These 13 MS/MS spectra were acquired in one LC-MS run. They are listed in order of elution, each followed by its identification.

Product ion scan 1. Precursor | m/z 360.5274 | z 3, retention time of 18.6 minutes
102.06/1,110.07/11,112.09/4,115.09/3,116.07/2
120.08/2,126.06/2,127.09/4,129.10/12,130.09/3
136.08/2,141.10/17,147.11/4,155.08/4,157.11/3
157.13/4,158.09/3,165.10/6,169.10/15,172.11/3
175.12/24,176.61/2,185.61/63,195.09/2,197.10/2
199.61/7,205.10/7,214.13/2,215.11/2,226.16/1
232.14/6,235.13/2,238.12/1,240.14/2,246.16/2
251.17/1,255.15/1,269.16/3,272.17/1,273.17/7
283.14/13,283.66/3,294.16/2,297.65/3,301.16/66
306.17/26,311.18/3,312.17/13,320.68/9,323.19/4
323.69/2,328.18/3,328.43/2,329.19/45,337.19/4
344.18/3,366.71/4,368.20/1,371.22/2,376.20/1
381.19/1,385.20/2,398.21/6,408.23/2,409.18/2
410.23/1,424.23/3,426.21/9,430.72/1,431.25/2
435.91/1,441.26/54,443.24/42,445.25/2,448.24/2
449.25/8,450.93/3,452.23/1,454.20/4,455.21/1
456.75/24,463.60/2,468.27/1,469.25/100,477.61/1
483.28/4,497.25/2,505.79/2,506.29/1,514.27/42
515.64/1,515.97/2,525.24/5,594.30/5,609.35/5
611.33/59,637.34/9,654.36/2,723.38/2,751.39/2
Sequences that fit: {"RGSPAPANPGR": "99%"}
Chemical formula: C44H74N18O14; Error: -2.6 ppm; Bonds covered: 9 of 10; Stretches of unproven order: R1-G2
Peak identities: immonium R-NH3 at 112.09, PG-CO internal at 127.09, PA-CO internal at 141.10, PG internal at 155.08, y1-H2O at 157.11, y1-NH3 at 158.09, y3(2+) at 165.10, PA internal at 169.10, y1 at 175.12, b2-NH3 at 197.10, b4(2+) at 199.61, b2 at 214.13, y2-NH3 at 215.11, y2 at 232.14, b5(2+) at 235.13, APA internal at 240.14, a3 at 273.17, PAN internal at 283.14, b6(2+) at 283.66, y6-NH3(2+) at 297.65, b3 at 301.16, y6(2+) at 306.17, y3-H2O at 311.18, y3-NH3 at 312.17, y3 at 329.19, PAPA internal at 337.19, b8(2+) at 376.20, b4-NH3 at 381.19, b4 at 398.21, y4-NH3 at 426.21, a5 at 441.26, y4 at 443.24, b5-NH3 at 452.23, b5 at 469.25, y5-NH3 at 497.25, y5 at 514.27, y6-NH3 at 594.30, a7 at 609.35, y6 at 611.33, b7 at 637.34, b8 at 751.39

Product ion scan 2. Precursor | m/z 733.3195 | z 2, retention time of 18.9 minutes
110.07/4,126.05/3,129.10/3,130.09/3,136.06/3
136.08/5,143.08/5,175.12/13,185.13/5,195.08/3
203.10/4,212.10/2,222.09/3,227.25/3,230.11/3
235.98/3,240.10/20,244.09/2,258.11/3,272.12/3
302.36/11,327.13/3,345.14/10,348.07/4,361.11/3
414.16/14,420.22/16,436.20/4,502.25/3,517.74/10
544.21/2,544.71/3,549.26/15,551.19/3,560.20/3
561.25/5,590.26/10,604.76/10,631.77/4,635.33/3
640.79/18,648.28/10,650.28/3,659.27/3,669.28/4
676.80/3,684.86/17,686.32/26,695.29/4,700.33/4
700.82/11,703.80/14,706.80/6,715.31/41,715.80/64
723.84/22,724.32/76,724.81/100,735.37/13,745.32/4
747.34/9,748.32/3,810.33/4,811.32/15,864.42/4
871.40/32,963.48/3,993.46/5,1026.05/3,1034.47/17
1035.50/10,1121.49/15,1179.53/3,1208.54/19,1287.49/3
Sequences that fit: {"[Acetyl]-QSSSYGQHESASR": "99%"}
Chemical formula: C58H88N20O25; Error: +1.0 ppm; Bonds covered: 9 of 12; Stretches of unproven order: G6-Q7, S10-S12
Peak identities: immonium H at 110.07, immonium Y at 136.08, a1 at 143.08, y1 at 175.12, a2 at 230.11, b2-H2O at 240.10, b2 at 258.11, b3-H2O at 327.13, b3 at 345.14, b4-H2O at 414.16, y4 at 420.22, y8(2+) at 436.20, y9(2+) at 517.74, y5 at 549.26, y10(2+) at 561.25, y11(2+) at 604.76, y12(2+) at 648.28, y6-NH3 at 669.28, y6 at 686.32, precursor-H2O(2+) at 724.32, precursor-NH3(2+) at 724.81, y8 at 871.40, y9 at 1034.47, y10 at 1121.49, y11 at 1208.54

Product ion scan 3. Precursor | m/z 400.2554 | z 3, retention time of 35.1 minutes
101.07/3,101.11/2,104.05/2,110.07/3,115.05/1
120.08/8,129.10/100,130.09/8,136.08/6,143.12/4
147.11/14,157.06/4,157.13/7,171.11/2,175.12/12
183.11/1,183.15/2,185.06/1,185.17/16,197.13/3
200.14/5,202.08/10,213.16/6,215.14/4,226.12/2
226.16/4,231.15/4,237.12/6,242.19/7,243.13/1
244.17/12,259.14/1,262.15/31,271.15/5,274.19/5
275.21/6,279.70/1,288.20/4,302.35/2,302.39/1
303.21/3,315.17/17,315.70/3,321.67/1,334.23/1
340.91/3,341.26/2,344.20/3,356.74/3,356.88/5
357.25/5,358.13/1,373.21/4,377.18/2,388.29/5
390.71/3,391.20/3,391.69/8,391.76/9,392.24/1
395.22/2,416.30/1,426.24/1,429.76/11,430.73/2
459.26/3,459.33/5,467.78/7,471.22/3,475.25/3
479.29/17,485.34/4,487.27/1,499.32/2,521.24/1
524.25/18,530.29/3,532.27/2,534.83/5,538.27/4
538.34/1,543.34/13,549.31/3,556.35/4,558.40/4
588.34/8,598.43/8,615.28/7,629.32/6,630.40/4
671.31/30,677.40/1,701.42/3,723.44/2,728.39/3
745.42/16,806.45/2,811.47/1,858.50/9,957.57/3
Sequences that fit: {"IKVLDNQIKK": "99%"}
Chemical formula: C54H99N15O15; Error: -0.1 ppm; Bonds covered: 8 of 9; Stretches of unproven order: N6-Q7
Peak identities: immonium Q at 101.07, immonium K at 101.11, y1-H2O at 129.10, y1-NH3 at 130.09, y1 at 147.11, b2 at 242.19, y2 at 275.21, y5(2+) at 315.70, b3 at 341.26, DNQ internal at 358.13, y6(2+) at 373.21, y3 at 388.29, y7(2+) at 429.76, LDNQ internal at 471.22, y8(2+) at 479.29, y4-NH3 at 499.32, y9-NH3(2+) at 534.83, y9(2+) at 543.34, y6-NH3 at 728.39, y6 at 745.42, b7 at 811.47, y7 at 858.50, y8 at 957.57

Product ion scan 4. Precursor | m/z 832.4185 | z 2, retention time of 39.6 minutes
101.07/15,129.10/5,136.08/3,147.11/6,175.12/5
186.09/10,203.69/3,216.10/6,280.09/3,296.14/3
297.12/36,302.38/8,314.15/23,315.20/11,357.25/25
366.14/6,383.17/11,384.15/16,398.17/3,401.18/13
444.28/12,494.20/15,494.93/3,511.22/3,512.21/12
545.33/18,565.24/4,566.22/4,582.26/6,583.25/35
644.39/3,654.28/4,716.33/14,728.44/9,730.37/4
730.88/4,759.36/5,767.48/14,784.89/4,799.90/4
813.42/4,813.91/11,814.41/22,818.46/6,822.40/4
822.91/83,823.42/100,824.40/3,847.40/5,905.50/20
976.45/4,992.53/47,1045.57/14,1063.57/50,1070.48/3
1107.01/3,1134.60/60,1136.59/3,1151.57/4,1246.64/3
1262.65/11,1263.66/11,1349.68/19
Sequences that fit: {"QGQSQAASSSSVTSPIK with an M+1 precursor": "90%"}
Chemical formula: C67H115N21O28; Bonds covered: 13 of 16; Stretches of unproven order: Q1-G2, P15-I16
Peak identities: a1 at 101.07, y1-H2O at 129.10, y1 at 147.11, b2 at 186.09, QS internal at 216.10, b3-H2O at 296.14, b3-NH3 at 297.12, b3 at 314.15, y3 at 357.25, b4-H2O at 383.17, b4-NH3 at 384.15, b4 at 401.18, y4 at 444.28, b5-H2O at 511.22, b5-NH3 at 512.21, y5 at 545.33, b6-H2O at 582.26, b6-NH3 at 583.25, y6 at 644.39, b7-NH3 at 654.28, y15-H2O(2+) at 730.37, y16-NH3(2+) at 759.36, y8 at 818.46, precursor-H2O(2+) at 822.91, precursor-NH3(2+) at 823.42, y9 at 905.50, y10 at 992.53, y11-H2O at 1045.57, y11 at 1063.57, y12 at 1134.60, y13 at 1262.65, y13 13C at 1263.66, y14 at 1349.68

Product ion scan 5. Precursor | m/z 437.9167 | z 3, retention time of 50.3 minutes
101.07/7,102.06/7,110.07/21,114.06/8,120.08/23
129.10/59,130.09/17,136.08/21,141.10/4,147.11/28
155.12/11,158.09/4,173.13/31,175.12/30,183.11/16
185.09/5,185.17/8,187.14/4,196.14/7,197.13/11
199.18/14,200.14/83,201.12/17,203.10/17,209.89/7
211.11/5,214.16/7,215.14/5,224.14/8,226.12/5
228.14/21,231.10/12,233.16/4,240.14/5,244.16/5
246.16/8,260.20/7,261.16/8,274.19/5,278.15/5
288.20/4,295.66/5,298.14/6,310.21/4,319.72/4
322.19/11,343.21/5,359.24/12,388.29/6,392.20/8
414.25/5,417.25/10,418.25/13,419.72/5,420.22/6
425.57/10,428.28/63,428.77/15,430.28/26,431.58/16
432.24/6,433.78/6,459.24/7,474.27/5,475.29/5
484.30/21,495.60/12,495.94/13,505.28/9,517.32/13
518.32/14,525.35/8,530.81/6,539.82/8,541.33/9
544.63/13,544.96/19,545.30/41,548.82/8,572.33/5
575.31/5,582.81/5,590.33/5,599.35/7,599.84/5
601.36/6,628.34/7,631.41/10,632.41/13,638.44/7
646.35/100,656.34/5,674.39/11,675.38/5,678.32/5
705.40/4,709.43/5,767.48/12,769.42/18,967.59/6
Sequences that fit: {"[Carbamyl]-ATETVELHKLK": "90%"}
Chemical formula: C57H98N16O19; Error: +6.7 ppm; Bonds covered: 10 of 10; Stretches of unproven order: none
Peak identities: immonium E at 102.06, immonium H at 110.07, y1-H2O at 129.10, y1-NH3 at 130.09, y1 at 147.11, y2 at 260.20, y5(2+) at 319.72, y3 at 388.29, precursor-NH3(3+) at 432.24, y7(2+) at 433.78, y8-H2O(2+) at 475.29, y8(2+) at 484.30, y4 at 525.35, y9-H2O(2+) at 539.82, y9(2+) at 548.82, y10-H2O(2+) at 590.33, y10(2+) at 599.35, y5 at 638.44, y6 at 767.48, y8 at 967.59

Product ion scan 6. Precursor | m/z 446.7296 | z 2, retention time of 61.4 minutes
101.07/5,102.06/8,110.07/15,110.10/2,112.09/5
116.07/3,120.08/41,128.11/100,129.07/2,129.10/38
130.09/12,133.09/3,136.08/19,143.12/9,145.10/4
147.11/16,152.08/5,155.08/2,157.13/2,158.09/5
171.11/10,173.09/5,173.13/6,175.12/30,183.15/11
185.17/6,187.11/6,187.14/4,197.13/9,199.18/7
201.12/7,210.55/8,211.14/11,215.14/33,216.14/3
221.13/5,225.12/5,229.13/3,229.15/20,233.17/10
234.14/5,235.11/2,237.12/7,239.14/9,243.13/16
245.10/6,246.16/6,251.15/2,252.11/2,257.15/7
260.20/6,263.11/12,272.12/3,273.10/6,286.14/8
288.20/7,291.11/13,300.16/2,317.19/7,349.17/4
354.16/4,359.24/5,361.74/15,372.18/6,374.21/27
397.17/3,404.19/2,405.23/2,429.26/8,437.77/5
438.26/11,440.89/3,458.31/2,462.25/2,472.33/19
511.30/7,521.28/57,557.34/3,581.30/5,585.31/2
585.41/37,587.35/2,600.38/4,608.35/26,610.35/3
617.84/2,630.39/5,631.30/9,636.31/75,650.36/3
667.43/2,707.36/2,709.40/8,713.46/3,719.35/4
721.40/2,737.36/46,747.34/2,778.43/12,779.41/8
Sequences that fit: {"[Acetyl]-LTDFGAAR": "99%"}
Chemical formula: C39H61N11O13; Error: -0.4 ppm; Bonds covered: 6 of 7; Stretches of unproven order: G5-A6
Peak identities: GA-CO internal at 101.07, immonium R-NH3 at 112.09, immonium F at 120.08, a1 at 128.11, GA internal at 129.07, y1-NH3 at 158.09, y1 at 175.12, y2-NH3 at 229.13, a2 at 229.15, b2-H2O at 239.14, y2 at 246.16, b2 at 257.15, b3-H2O at 354.16, b3 at 372.18, y4 at 374.21, y5 at 521.28, y6 at 636.31, y7-H2O at 719.35, y7 at 737.36

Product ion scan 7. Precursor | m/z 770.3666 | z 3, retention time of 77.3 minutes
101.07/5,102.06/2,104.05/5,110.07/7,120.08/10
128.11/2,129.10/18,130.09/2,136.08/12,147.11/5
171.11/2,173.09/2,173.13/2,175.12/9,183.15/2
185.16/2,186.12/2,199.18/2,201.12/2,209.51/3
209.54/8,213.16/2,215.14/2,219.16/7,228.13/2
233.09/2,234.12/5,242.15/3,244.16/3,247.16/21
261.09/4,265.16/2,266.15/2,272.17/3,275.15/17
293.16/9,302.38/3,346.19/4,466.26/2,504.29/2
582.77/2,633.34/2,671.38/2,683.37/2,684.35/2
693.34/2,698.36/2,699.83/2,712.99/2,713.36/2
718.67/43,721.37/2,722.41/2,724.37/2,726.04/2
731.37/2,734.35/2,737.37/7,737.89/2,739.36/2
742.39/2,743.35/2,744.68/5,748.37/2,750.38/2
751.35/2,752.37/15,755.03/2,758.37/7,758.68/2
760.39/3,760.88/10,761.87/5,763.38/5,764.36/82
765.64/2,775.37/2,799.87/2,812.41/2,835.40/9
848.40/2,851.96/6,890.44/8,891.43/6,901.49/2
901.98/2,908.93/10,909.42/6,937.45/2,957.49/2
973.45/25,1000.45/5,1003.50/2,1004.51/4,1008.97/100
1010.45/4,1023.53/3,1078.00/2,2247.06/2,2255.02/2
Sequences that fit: {"[Acetyl]-LHAEFAAERDWEQFHQPR": "99%"}
Chemical formula: C104H145N31O30; Error: +0.3 ppm; Bonds covered: 12 of 17; Stretches of unproven order: R9-E12, F14-Q16
Peak identities: immonium Q at 101.07, immonium E at 102.06, immonium H at 110.07, immonium F at 120.08, a1 at 128.11, y1 at 175.12, a2 at 265.16, y2 at 272.17, b2-H2O at 275.15, b2 at 293.16, b3-H2O at 346.19, b10-H2O(2+) at 582.77, y5 at 684.35, b6-H2O at 693.34, y10(2+) at 699.83, y17(3+) at 718.67, y11(2+) at 764.36, y12(2+) at 799.87, y6 at 812.41, y13(2+) at 835.40, y14(2+) at 908.93, y15(2+) at 973.45, y16-NH3(2+) at 1000.45, y16(2+) at 1008.97, b16-H2O(2+) at 1010.45

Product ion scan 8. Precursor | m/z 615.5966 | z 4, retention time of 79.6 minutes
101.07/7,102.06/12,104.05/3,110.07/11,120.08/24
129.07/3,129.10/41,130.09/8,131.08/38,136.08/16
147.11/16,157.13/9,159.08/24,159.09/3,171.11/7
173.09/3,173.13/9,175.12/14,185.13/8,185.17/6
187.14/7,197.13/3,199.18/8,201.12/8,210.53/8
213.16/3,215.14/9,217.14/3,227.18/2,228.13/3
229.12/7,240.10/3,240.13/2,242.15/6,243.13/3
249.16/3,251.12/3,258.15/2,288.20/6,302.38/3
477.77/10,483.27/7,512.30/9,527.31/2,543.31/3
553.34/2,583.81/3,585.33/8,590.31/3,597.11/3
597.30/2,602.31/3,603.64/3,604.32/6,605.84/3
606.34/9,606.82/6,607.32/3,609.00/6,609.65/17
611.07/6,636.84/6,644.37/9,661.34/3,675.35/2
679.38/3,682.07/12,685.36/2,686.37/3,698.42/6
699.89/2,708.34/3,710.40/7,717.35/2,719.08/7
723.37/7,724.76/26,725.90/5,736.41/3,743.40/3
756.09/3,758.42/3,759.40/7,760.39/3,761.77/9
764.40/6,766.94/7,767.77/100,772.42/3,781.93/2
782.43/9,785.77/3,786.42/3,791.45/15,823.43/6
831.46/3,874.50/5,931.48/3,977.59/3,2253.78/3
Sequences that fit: {"SAEQLRIELNAEKFKNSLLQK": "99%"}
Chemical formula: C108H183N31O34; Error: +1.2 ppm; Bonds covered: 11 of 20; Stretches of unproven order: N10-E12, K13-Q20
Peak identities: immonium Q at 101.07, immonium E at 102.06, immonium F at 120.08, y1-H2O at 129.10, y1-NH3 at 130.09, a2 at 131.08, y1 at 147.11, b2 at 159.08, y2-NH3 at 258.15, y9(2+) at 553.34, b11-H2O(2+) at 604.32, y16(3+) at 644.37, y17(3+) at 682.07, b6 at 685.36, y12(2+) at 710.40, y18(3+) at 724.76, y13(2+) at 766.94, y19(3+) at 767.77, y20(3+) at 791.45, y14(2+) at 831.46

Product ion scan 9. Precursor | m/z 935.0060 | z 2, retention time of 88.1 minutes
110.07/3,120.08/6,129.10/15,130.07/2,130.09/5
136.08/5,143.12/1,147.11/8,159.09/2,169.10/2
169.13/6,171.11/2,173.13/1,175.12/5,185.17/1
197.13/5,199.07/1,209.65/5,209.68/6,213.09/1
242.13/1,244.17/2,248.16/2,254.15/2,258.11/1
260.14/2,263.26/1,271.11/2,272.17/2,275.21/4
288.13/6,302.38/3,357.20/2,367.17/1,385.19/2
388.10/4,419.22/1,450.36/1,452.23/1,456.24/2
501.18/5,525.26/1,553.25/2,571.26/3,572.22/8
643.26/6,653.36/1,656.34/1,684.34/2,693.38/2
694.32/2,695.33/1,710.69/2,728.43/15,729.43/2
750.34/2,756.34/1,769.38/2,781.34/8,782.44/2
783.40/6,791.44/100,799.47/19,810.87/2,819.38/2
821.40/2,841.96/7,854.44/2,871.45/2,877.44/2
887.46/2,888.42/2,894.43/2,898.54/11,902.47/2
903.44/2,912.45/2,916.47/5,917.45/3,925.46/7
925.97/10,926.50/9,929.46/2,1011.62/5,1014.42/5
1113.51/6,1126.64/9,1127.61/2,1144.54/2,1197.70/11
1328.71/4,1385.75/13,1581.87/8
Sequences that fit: {"WTPVGMADLVAPEQVKK": "90%"}
Chemical formula: C85H137N21O24S; Error: +5.8 ppm; Bonds covered: 12 of 16; Stretches of unproven order: G5-M6, P12-V15
Peak identities: y1-H2O at 129.10, y1-NH3 at 130.09, VA-CO internal at 143.12, y1 at 147.11, immonium W at 159.09, AP internal at 169.10, PV-CO internal at 169.13, VA internal at 171.11, PV internal at 197.13, PVG internal at 254.15, EQ internal at 258.11, a2 at 260.14, y2 at 275.21, b2 at 288.13, a3 at 357.20, b3 at 385.19, PVGMAD internal at 571.26, y13(2+) at 693.38, y6 at 728.43, y7-NH3 at 782.44, y15(2+) at 791.44, y7 at 799.47, y16(2+) at 841.96, y8 at 898.54, y9 at 1011.62, y10 at 1126.64, y11 at 1197.70, y13 at 1385.75, y15 at 1581.87

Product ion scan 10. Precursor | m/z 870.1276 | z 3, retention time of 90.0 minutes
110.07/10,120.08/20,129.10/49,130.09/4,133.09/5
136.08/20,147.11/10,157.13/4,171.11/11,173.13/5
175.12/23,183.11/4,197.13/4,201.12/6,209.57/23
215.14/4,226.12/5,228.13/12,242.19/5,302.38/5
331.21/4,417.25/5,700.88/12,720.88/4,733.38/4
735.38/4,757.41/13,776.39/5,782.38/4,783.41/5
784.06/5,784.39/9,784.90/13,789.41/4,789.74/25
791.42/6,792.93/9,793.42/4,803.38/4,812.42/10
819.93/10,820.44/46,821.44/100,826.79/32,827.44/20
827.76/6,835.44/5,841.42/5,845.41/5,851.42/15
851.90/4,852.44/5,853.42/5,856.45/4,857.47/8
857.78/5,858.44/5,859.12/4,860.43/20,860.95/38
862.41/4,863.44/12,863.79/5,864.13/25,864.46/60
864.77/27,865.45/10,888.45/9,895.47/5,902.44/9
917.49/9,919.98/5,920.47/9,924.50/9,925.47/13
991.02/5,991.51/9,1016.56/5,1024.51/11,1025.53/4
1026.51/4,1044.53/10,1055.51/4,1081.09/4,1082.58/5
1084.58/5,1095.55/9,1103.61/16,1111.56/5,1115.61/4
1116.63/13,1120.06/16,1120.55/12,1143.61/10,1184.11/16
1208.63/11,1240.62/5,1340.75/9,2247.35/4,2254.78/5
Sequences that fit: {"KLKEEMEGVVKELAENNHILER": "99%"}
Chemical formula: C112H190N32O37S; Error: -3.1 ppm; Bonds covered: 13 of 21; Stretches of unproven order: M6-E7, G8-V9, K11-E12, N16-I19, L20-E21
Peak identities: immonium H at 110.07, y1 at 175.12, b2 at 242.19, y3 at 417.25, b12(2+) at 700.88, y12(2+) at 733.38, b13(2+) at 757.41, y20(3+) at 789.74, b14(2+) at 792.93, y15-NH3(2+) at 852.44, b15(2+) at 857.47, precursor-H2O(3+) at 864.13, precursor-NH3(3+) at 864.46, b7 at 888.45, y7 at 895.47, y17(2+) at 991.02, y8 at 1024.51, b9-H2O at 1026.51, b9 at 1044.53, y9 at 1095.55, y19-NH3(2+) at 1111.56, a10 at 1115.61, y19(2+) at 1120.06, b10 at 1143.61, y20(2+) at 1184.11, y10 at 1208.63, y21(2+) at 1240.62

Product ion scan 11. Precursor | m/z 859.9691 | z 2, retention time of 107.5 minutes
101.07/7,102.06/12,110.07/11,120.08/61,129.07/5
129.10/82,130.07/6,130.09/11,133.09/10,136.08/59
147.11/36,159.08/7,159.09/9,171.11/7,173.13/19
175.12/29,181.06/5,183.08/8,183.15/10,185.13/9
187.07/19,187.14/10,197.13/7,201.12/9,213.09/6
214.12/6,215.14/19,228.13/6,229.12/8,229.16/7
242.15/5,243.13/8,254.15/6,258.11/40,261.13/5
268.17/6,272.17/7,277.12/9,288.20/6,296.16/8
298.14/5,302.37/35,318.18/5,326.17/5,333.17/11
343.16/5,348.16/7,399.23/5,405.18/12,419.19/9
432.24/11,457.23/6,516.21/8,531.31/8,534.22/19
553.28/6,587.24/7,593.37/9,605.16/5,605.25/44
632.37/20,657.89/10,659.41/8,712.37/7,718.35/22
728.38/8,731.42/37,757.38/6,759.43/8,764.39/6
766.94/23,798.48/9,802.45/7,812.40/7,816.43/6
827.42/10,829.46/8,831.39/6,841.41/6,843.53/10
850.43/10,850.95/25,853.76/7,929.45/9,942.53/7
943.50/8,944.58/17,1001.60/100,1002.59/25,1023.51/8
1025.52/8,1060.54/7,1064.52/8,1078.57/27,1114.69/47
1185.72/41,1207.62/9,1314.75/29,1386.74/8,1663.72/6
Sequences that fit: {"DAAFEALGTALKVVGEK": "99%"}
Chemical formula: C77H127N19O25; Error: -0.8 ppm; Bonds covered: 14 of 16; Stretches of unproven order: A10-L11, G15-E16
Peak identities: immonium E at 102.06, immonium F at 120.08, y1-H2O at 129.10, y1-NH3 at 130.09, y1 at 147.11, a2 at 159.08, LG internal at 171.11, AL internal at 185.13, b2 at 187.07, ALG internal at 242.15, b3 at 258.11, FE internal at 277.12, y3 at 333.17, AFE internal at 348.16, b4 at 405.18, AAFE internal at 419.19, y4 at 432.24, b5-H2O at 516.21, y5 at 531.31, b5 at 534.22, b6-H2O at 587.24, y12(2+) at 593.37, b6 at 605.25, y13(2+) at 657.89, y6 at 659.41, b7 at 718.35, y14(2+) at 731.42, y15(2+) at 766.94, y16(2+) at 802.45, y8 at 843.53, precursor-H2O(2+) at 850.95, b10-H2O at 929.45, y9 at 944.58, y10 at 1001.60, b11 at 1060.54, y11 at 1114.69, y12 at 1185.72, y13 at 1314.75, b14 at 1386.74

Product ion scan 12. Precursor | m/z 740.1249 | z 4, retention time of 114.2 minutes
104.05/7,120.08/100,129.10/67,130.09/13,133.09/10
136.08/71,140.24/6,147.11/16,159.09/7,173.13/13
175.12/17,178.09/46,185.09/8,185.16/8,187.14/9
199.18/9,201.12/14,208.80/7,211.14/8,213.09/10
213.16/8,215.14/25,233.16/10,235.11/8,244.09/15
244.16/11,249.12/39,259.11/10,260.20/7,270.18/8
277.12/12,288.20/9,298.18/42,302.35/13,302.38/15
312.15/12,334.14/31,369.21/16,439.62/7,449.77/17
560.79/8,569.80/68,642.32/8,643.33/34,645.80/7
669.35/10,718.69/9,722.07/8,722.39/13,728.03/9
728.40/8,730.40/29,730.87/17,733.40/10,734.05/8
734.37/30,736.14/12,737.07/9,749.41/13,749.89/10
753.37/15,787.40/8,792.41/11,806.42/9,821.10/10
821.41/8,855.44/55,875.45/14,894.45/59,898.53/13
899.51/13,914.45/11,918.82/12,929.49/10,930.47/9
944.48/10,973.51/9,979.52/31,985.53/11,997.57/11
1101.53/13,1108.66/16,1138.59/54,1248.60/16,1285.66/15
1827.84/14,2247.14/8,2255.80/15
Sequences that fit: {"[Acetyl]-YAGYSFEKLFPDVLFPADSEHNKLK": "90%"}
Chemical formula: C140H201N31O40; Error: +2.0 ppm; Bonds covered: 11 of 24; Stretches of unproven order: Y1-A2, S5-K8, P11-D12, V13-L14, P16-K23
Peak identities: immonium F at 120.08, y1-H2O at 129.10, y1-NH3 at 130.09, immonium Y at 136.08, y1 at 147.11, a1 at 178.09, PD-CO internal at 185.09, VL-CO internal at 185.16, PD internal at 213.09, VL internal at 213.16, SF internal at 235.11, a2 at 249.12, b2-H2O at 259.11, y2 at 260.20, b2 at 277.12, PDV internal at 312.15, b3 at 334.14, y10-H2O(2+) at 560.79, y10(2+) at 569.80, y11(2+) at 643.33, y13(2+) at 749.41, y21(3+) at 821.10, y15(2+) at 855.44, y22(3+) at 875.45, y23(3+) at 894.45, y17(2+) at 985.53, b9 at 1101.53, y10 at 1138.59, b10 at 1248.60, y11 at 1285.66

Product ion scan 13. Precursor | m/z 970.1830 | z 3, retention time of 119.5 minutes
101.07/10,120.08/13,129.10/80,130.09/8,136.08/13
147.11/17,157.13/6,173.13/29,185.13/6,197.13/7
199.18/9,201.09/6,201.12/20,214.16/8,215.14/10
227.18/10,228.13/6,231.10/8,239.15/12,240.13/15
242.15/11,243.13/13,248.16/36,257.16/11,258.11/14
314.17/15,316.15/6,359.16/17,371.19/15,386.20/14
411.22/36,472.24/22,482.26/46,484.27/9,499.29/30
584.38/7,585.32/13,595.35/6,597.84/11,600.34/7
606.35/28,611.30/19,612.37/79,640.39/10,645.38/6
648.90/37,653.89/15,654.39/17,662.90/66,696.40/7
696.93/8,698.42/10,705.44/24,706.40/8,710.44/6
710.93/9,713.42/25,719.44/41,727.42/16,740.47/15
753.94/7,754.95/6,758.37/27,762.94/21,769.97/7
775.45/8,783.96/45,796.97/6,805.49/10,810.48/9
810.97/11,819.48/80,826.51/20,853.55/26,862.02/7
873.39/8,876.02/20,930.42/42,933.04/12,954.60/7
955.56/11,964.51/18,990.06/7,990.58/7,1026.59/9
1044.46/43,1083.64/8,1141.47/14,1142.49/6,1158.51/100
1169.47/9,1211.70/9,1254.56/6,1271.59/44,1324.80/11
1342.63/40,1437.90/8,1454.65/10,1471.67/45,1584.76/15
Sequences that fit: {"KQEIIKITEQLIEAINNGDFEAYTK": "99%"}
Chemical formula: C130H210N32O43; Error: +1.4 ppm; Bonds covered: 23 of 24; Stretches of unproven order: K1-Q2
Peak identities: immonium Q at 101.07, b2-H2O(2+) at 120.08, y1-H2O at 129.10, y1-NH3 at 130.09, immonium Y at 136.08, y1 at 147.11, AI-CO internal at 157.13, AI internal at 185.13, IT-H2O internal at 197.13, II-CO internal at 199.18, EA internal at 201.09, QL-CO internal at 214.16, IT internal at 215.14, II internal at 227.18, IN internal at 228.13, TE internal at 231.10, b2-H2O at 239.15, b2-NH3 at 240.13, QL internal at 242.15, EI internal at 243.13, y2 at 248.16, b2 at 257.16, QE internal at 258.11, IEA internal at 314.17, TEQ internal at 359.16, QEI internal at 371.19, b3 at 386.20, y3 at 411.22, ITEQ internal at 472.24, y4 at 482.26, QEII internal at 484.27, b4 at 499.29, a5 at 584.38, b5-NH3 at 595.35, b10-NH3(2+) at 597.84, b10(2+) at 606.35, y5 at 611.30, b5 at 612.37, b11-H2O(2+) at 653.89, b11-NH3(2+) at 654.39, b11(2+) at 662.90, b12-NH3(2+) at 710.93, b12(2+) at 719.44, b6 at 740.47, y6 at 758.37, b13(2+) at 783.96, b14-H2O(2+) at 810.48, b14-NH3(2+) at 810.97, b14(2+) at 819.48, b7 at 853.55, y7 at 873.39, b15(2+) at 876.02, y8 at 930.42, b16(2+) at 933.04, b8 at 954.60, precursor-NH3(3+) at 964.51, b17(2+) at 990.06, y9 at 1044.46, b9 at 1083.64, y10-NH3 at 1141.47, y10 at 1158.51, b10 at 1211.70, y11-NH3 at 1254.56, y11 at 1271.59, y12 at 1342.63, y13-NH3 at 1454.65, y13 at 1471.67, y14 at 1584.76

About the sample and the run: The biological source of the sample is Homo sapiens. The sample: material: cultured breast cancer cells. The sample was digested using trypsin. Fragment ions were generated by HCD.